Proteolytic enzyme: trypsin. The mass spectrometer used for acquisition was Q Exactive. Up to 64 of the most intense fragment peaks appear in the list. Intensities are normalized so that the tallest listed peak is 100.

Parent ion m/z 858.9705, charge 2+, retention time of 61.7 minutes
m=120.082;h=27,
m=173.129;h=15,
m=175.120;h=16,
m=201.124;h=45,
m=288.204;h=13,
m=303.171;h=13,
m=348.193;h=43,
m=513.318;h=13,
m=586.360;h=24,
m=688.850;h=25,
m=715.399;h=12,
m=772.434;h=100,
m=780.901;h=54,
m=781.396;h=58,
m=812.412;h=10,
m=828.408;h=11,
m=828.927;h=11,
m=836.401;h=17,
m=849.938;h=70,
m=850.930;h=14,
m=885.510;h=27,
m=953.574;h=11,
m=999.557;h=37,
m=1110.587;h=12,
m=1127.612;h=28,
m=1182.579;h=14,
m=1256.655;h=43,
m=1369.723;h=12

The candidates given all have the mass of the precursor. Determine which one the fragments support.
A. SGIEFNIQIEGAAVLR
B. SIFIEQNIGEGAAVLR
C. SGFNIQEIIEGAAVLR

SIFIEQNIGEGAAVLR (B). b and y ions that find a matching peak: 4 for A, 12 for B and 4 for C.

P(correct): 0.99
Fragment annotation: 175.120 = y1, 288.204 = y2, 586.360 = y6, 715.399 = y7, 772.434 = y8, 885.510 = y9, 999.557 = y10, 1127.612 = y11, 1256.655 = y12, 1369.723 = y13, 201.124 = b2, 348.193 = b3, 1110.587 = y11-NH3, 173.129 = a2, 120.082 = F immonium